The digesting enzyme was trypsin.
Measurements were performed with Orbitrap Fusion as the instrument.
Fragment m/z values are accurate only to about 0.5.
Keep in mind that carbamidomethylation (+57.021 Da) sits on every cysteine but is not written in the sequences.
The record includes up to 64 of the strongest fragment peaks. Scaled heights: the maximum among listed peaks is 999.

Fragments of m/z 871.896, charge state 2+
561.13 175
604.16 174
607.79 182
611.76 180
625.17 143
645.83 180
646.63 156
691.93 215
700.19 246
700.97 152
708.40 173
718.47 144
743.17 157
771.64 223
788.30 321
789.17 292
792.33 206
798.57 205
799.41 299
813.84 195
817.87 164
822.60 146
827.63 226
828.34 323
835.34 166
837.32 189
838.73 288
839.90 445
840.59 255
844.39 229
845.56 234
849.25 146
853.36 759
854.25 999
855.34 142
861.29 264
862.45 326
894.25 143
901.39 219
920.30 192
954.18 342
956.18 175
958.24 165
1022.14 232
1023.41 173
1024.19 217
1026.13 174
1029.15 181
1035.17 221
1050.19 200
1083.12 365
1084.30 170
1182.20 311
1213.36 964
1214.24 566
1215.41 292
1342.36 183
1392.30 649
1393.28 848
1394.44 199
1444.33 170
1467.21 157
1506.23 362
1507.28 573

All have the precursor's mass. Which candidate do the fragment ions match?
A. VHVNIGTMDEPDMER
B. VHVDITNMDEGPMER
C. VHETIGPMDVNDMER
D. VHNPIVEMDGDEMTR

(D)
Count of matched b and y ions: 3 for A, 4 for B, 2 for C and 13 for D.

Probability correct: 0.99
Explained peaks:
  561.13 b(5)
  862.45 precursor-H2O 2+
  920.30 b(8)
  954.18 y(8)
  1035.17 b(9)
  1083.12 y(9)
  1084.30 y(9) isotope
  1182.20 y(10)
  1392.30 y(12)
  1467.21 b(13)
  1506.23 y(13)